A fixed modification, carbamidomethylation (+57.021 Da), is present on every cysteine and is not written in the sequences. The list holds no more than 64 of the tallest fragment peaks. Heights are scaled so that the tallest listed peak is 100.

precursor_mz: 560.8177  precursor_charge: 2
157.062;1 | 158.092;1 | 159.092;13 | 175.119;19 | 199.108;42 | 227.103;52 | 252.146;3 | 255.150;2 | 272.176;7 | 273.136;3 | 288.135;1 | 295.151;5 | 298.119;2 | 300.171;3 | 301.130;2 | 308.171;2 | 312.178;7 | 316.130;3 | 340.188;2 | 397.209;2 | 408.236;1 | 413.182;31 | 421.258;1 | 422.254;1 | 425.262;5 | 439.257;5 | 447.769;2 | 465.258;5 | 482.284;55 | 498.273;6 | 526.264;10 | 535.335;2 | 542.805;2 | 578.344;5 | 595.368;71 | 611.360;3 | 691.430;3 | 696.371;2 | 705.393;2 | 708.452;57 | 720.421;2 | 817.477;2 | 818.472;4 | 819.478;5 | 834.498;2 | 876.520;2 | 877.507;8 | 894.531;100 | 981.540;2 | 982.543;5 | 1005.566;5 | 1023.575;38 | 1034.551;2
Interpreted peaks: [(175.12, "y1 +R"), (312.18, "y2 +H"), (425.26, "y3 +L"), (482.28, "y4 +G"), (595.37, "y5 +L"), (708.45, "y6 +L"), (894.53, "y7 +W"), (447.77, "y7^2+"), (1023.58, "y8 +E"), (227.10, "b2 +PE"), (413.18, "b3 +W"), (526.26, "b4 +L"), (696.37, "b6 +LG"), (158.09, "y1-NH3"), (295.15, "y2-NH3"), (408.24, "y3-NH3"), (465.26, "y4-NH3"), (578.34, "y5-NH3"), (691.43, "y6-NH3"), (877.51, "y7-NH3"), (439.26, "y7-NH3^2+"), (1005.57, "y8-H2O"), (199.11, "a2"), (498.27, "a4"), (272.18, "int WL-CO"), (288.14, "int EW-CO"), (298.12, "int EW-H2O"), (300.17, "int WL"), (308.17, "int GLH"), (316.13, "int EW"), (421.26, "int LGLH"), (159.09, "immonium W")]
Assignment: PEWLLGLHR (secure)
PTMs: none; Share of listed intensity explained: 92%; Organism: Homo sapiens; Observed mass: 1119.621 Da; Termini: one end was not made by the enzyme

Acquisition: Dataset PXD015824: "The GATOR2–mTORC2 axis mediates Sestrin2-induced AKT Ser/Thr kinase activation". The analysed material came from Homo sapiens. Recorded for this sample: strain: HepG2; material: cell lysate; extract: anti-Flag pull-down; time: 24 h after adenovirus. Digestion protease: trypsin. Instrument = Orbitrap Fusion; fragmentation = HCD.